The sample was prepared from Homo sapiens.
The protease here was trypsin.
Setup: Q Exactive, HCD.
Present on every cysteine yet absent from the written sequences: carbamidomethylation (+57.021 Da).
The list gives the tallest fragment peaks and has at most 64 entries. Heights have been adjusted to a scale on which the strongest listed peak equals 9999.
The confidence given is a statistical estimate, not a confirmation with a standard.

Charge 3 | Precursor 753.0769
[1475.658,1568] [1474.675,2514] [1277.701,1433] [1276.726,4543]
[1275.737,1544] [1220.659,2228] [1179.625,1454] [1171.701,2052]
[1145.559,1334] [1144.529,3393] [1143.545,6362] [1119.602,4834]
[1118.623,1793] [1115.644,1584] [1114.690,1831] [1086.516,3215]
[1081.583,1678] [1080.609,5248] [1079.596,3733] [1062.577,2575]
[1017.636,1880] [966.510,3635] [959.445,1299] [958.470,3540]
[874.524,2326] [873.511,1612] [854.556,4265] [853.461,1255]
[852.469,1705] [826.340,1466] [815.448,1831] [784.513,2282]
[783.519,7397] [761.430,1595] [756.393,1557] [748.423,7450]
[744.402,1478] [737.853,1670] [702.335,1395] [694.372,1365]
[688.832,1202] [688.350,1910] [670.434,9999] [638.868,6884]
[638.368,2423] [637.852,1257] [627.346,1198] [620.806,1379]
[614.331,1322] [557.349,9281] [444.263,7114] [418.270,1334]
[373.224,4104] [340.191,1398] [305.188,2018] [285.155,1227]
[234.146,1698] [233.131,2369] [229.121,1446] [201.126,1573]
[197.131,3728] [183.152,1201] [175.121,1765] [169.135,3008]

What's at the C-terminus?
Arginine, i.e. R.

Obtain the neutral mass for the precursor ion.
It comes to 2256.209 Da, via (m/z − 1.00728) × 3.

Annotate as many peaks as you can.
mz,ion
175.121,y1 +R
373.224,y3 +PT
444.263,y4 +A
557.349,y5 +L
670.434,y6 +I
783.519,y7 +I
854.556,y8 +A
1171.701,y11 +GPY
229.121,b2 +ID
756.393,b6
1086.516,b9 +SDQ
1143.545,b10 +G
620.806,b11(2+) +P
702.335,b12(2+) +Y
737.853,b13(2+) +A
201.126,a2

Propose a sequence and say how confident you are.
IDRIEESDQGPYAIILAPTR
Match confidence: 0.99